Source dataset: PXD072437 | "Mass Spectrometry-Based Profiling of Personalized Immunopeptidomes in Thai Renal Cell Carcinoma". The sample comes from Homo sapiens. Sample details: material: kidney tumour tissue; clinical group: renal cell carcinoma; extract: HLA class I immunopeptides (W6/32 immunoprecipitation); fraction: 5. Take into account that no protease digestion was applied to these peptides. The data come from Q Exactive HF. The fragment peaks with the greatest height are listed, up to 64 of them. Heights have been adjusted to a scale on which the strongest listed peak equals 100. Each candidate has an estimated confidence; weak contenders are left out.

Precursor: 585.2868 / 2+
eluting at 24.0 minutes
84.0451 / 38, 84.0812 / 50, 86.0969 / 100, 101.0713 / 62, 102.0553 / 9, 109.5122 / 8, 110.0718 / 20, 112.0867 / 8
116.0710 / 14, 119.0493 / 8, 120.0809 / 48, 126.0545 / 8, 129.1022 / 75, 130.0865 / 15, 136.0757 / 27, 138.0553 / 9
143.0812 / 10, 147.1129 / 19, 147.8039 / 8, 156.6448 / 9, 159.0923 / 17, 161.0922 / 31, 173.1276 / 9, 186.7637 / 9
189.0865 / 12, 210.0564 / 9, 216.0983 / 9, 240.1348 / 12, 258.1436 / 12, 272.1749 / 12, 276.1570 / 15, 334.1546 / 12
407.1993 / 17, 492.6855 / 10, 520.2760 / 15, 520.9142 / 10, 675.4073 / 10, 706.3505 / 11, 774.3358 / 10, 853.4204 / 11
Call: TSQFWIMEK 99%
Modified residues: none | Calculated mass: 1168.5587 Da | Error: +0.3 ppm | Matched intensity: 73% | Bonds covered: 7 of 8 | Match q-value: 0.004 | Protein match: BBSome complex assembly protein BBS10 (BBS10, Q8TAM1) | Protein positions: 285-293 | Observed mass: 1168.559 Da
Ion assignments:
m/z 86.10: imm. L/I
m/z 129.10: y1-H2O
m/z 101.07: imm. Q
m/z 84.08: imm. K-NH3
m/z 120.08: imm. F
m/z 84.05: imm. E-H2O
m/z 161.09: a2
m/z 147.11: y1
m/z 407.20: y3
m/z 159.09: imm. W
m/z 520.28: y4
m/z 130.09: y1-NH3
m/z 276.16: y2
m/z 189.09: b2
m/z 258.14: y2-H2O
m/z 334.15: internal FW
m/z 706.35: y5
m/z 853.42: y6
m/z 102.06: imm. E
m/z 216.10: internal SQ